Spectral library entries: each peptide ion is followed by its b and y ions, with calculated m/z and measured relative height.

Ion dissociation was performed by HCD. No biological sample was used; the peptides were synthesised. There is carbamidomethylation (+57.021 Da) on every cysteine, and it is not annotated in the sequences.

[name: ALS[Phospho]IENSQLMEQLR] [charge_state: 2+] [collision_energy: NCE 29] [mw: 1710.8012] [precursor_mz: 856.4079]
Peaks
175.119 (rel. 25) <y1+>
185.128 (rel. 11) <b2+>
288.203 (rel. 20) <y2+>
352.127 (rel. 23) <b3+>
416.262 (rel. 37) <y3+>
545.304 (rel. 47) <y4+>
676.345 (rel. 74) <y5+>
789.429 (rel. 48) <y6+>
917.487 (rel. 48) <y7+>
1004.519 (rel. 70) <y8+>
1118.562 (rel. 77) <y9+>
1247.605 (rel. 100) <y10+>
1360.689 (rel. 9) <y11+>

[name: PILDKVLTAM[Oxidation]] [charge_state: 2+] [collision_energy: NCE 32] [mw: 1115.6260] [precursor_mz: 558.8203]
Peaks
166.053 (rel. 87) <y1+>
211.144 (rel. 71) <b2+>
237.090 (rel. 39) <y2+>
324.228 (rel. 12) <b3+>
338.138 (rel. 17) <y3+>
439.255 (rel. 15) <b4+>
451.222 (rel. 17) <y4+>
476.297 (rel. 3) <b9++>
550.291 (rel. 8) <y5+>
567.350 (rel. 14) <b5+>
666.419 (rel. 17) <b6+>
678.385 (rel. 10) <y6+>
779.503 (rel. 12) <b7+>
793.412 (rel. 26) <y7+>
880.550 (rel. 8) <b8+>
906.496 (rel. 100) <y8+>
951.587 (rel. 9) <b9+>
1019.581 (rel. 21) <y9+>

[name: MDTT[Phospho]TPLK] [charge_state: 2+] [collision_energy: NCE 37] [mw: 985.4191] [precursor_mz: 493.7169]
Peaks
147.113 (rel. 47) <y1+>
247.075 (rel. 23) <b2+>
260.197 (rel. 13) <y2+>
348.122 (rel. 3) <b3+>
357.250 (rel. 100) <y3+>
458.297 (rel. 22) <y4+>
855.386 (rel. 4) <y7+>

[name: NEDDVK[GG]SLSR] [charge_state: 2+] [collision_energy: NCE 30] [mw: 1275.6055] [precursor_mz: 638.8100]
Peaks
175.119 (rel. 13) <y1+>
244.093 (rel. 35) <b2+>
262.151 (rel. 26) <y2+>
359.120 (rel. 8) <b3+>
375.235 (rel. 12) <y3+>
402.240 (rel. 8) <y6++>
462.267 (rel. 83) <y4+>
474.147 (rel. 23) <b4+>
517.267 (rel. 15) <y8++>
581.789 (rel. 37) <y9++>
704.405 (rel. 68) <y5+>
803.473 (rel. 25) <y6+>
815.353 (rel. 9) <b6+>
918.500 (rel. 42) <y7+>
1033.527 (rel. 100) <y8+>

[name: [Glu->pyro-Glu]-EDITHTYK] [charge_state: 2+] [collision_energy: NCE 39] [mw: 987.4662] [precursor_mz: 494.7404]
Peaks
147.113 (rel. 100) <y1+>
227.066 (rel. 22) <b2+>
274.645 (rel. 17) <y4++>
310.176 (rel. 48) <y2+>
325.169 (rel. 19) <y5++>
340.156 (rel. 56) <b6++>
381.711 (rel. 4) <y6++>
411.224 (rel. 78) <y3+>
439.224 (rel. 2) <y7++>
441.198 (rel. 26) <b4+>
548.283 (rel. 44) <y4+>
578.257 (rel. 41) <b5+>
649.330 (rel. 50) <y5+>
679.305 (rel. 23) <b6+>
762.414 (rel. 3) <y6+>
842.368 (rel. 3) <b7+>

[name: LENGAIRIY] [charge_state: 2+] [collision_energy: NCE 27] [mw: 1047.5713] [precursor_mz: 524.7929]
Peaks
182.081 (rel. 13) <y1+>
243.134 (rel. 45) <b2+>
295.165 (rel. 4) <y2+>
357.177 (rel. 6) <b3+>
377.714 (rel. 4) <b7++>
403.730 (rel. 5) <y7++>
414.198 (rel. 2) <b4+>
434.256 (rel. 2) <b8++>
451.266 (rel. 15) <y3+>
468.251 (rel. 1) <y8++>
485.235 (rel. 2) <b5+>
564.350 (rel. 20) <y4+>
635.388 (rel. 10) <y5+>
692.409 (rel. 27) <y6+>
754.421 (rel. 5) <b7+>
806.452 (rel. 100) <y7+>
867.505 (rel. 3) <b8+>
935.495 (rel. 15) <y8+>

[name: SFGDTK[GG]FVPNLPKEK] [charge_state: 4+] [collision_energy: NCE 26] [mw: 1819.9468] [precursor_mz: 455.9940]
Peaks
147.113 (rel. 3) <y1+>
235.108 (rel. 17) <b2+>
251.155 (rel. 3) <y4++>
275.832 (rel. 1) <y7+++>
276.155 (rel. 1) <y2+>
292.129 (rel. 2) <b3+>
375.674 (rel. 1) <b6++>
407.156 (rel. 5) <b4+>
413.245 (rel. 100) <y7++>
438.591 (rel. 3) <y10+++>
449.209 (rel. 1) <b7++>
462.779 (rel. 10) <y8++>
472.273 (rel. 11) <y11+++>
501.303 (rel. 30) <y4+>
508.204 (rel. 3) <b5+>
510.616 (rel. 12) <y12+++>
529.623 (rel. 27) <y13+++>
536.313 (rel. 13) <y9++>
578.646 (rel. 3) <y14+++>
614.387 (rel. 7) <y5+>
657.382 (rel. 4) <y10++>
707.906 (rel. 4) <y11++>
728.430 (rel. 8) <y6+>
750.342 (rel. 3) <b6+>
765.420 (rel. 1) <y12++>
825.483 (rel. 41) <y7+>
897.410 (rel. 4) <b7+>
996.479 (rel. 1) <b8+>

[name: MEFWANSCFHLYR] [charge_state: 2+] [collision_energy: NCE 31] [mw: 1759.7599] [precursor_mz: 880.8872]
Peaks
175.119 (rel. 20) <y1+>
261.090 (rel. 100) <b2+>
338.182 (rel. 23) <y2+>
408.159 (rel. 50) <b3+>
451.266 (rel. 22) <y3+>
548.753 (rel. 4) <y8++>
588.325 (rel. 23) <y4+>
594.238 (rel. 9) <b4+>
665.275 (rel. 9) <b5+>
677.311 (rel. 13) <y10++>
735.394 (rel. 13) <y5+>
750.846 (rel. 8) <y11++>
895.424 (rel. 20) <y6+>
982.456 (rel. 35) <y7+>
1096.499 (rel. 69) <y8+>
1167.536 (rel. 76) <y9+>
1353.616 (rel. 23) <y10+>
1500.684 (rel. 8) <y11+>

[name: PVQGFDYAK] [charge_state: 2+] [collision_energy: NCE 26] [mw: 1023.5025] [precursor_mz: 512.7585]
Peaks
147.113 (rel. 9) <y1+>
197.128 (rel. 56) <b2+>
218.150 (rel. 6) <y2+>
325.187 (rel. 25) <b3+>
381.213 (rel. 16) <y3+>
382.208 (rel. 5) <b4+>
414.698 (rel. 5) <y7++>
464.232 (rel. 5) <y8++>
496.240 (rel. 4) <y4+>
643.309 (rel. 5) <y5+>
644.304 (rel. 11) <b6+>
700.330 (rel. 52) <y6+>
807.367 (rel. 3) <b7+>
828.389 (rel. 100) <y7+>
878.404 (rel. 3) <b8+>
927.457 (rel. 33) <y8+>